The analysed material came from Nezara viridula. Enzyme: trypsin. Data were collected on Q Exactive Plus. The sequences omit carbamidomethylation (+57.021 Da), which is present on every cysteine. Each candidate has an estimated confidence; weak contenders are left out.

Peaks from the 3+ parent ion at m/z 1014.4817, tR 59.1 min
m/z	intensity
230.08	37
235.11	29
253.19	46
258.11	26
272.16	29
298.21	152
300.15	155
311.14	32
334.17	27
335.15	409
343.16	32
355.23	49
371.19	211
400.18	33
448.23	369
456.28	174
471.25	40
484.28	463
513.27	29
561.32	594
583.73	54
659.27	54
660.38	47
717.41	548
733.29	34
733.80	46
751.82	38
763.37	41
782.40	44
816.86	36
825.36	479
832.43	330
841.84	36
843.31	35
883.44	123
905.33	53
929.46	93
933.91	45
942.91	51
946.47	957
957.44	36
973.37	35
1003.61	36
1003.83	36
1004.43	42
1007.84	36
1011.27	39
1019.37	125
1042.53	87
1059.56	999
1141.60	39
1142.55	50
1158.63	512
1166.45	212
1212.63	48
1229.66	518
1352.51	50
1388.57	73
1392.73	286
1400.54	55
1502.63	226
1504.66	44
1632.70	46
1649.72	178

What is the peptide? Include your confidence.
{"AIIGEPSNTSGDMDNFYAVLNDGVLLCR": "99%"}

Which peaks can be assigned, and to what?
1059.56 y9 | 946.47 y8 | 561.32 y4 | 717.41 y6 | 1229.66 y11 | 1158.63 y10 | 484.28 b5 | 335.15 y2 | 448.23 y3 | 832.43 y7 | 1392.73 y12 | 1502.63 b15 | 1649.72 b16 | 456.28 a5 | 300.15 IGE internal | 298.21 b3 | 883.44 b9 | 1042.53 y9-NH3 | 355.23 b4 | 1212.63 y11-NH3 | 660.38 y5 | 782.40 b8 | 1141.60 y10-NH3 | 230.08 DN internal | 400.18 PSNT internal | 343.16 LND internal | 311.14 FY internal | 235.11 YA internal | 334.17 YAV internal

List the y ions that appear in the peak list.
y2, y3, y4, y5, y6, y7, y8, y9, y10, y11 and y12.

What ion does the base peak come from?
Identity of m/z 1059.56: y9 - the last 9 residues (LNDGVLLCR), charge 1+.